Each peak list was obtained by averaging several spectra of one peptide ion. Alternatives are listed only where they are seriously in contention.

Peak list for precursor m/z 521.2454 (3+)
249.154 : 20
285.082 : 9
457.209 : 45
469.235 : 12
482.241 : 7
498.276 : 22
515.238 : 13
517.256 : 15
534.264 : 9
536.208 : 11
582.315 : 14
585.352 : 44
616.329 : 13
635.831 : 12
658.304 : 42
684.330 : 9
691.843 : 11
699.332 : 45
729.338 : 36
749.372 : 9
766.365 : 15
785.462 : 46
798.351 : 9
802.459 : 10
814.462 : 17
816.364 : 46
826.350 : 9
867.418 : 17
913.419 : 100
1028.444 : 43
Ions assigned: 498.276: y4 | 658.304: y5 +C[Carbamidomethyl] | 729.338: y6 +A | 816.364: y7 +S | 913.419: y8 +P | 457.209: y8++ | 1028.444: y9 +D | 534.264: b4 | 798.351: y7-H2O | 249.154: a2 | 515.238: parent-H2O+++ | 536.208: internal YAWD
Proposed sequence: LYAWDPSAC[Carbamidomethyl]SVHR
Certainty: 99%
Alternative assignments: none
Mods: carbamidomethylation on C9 | Elemental formula: C69H100N20O20S | Monoisotopic mass: 1560.7143 Da | Backbone bonds with an ion: 6 of 12 | Order not shown by the fragments: L1-W4, S10-R13

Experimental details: The sample was prepared from Zea mays. Fragmented using CID.